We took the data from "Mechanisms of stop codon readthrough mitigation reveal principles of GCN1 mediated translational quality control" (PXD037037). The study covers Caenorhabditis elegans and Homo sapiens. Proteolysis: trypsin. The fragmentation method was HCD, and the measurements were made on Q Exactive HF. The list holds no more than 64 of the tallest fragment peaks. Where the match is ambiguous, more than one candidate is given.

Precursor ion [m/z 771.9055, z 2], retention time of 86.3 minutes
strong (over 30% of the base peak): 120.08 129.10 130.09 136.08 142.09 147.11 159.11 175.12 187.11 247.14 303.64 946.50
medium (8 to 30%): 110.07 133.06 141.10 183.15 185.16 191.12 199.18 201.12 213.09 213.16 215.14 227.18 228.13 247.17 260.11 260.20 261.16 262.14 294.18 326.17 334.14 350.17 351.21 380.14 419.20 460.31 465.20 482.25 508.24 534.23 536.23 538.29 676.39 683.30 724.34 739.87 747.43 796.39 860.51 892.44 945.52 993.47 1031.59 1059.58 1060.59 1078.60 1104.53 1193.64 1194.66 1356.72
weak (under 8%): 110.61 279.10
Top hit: K[Carboxymethyl]YDAFLASESLIK
ID confidence: fair
Observed mass: 1541.796 Da
Ion assignments: 147.11 = y1+, 120.08 = Imm-F, 129.10 = y1-H2O+, 136.08 = Imm-Y, 130.09 = y1-NH3+, 159.11 = a1+, 747.43 = y7+, 1193.64 = y11+, 860.51 = y8+, 260.20 = y2+, 676.39 = y6+, 465.20 = b3+, 1060.59 = y10-H2O+, 460.31 = y4+, 350.17 = b2+, 683.30 = b5+, 796.39 = b6+, 536.23 = b4+, 1356.72 = y12+, 508.24 = a4+, 1078.60 = y10+, 334.14 = DAF internal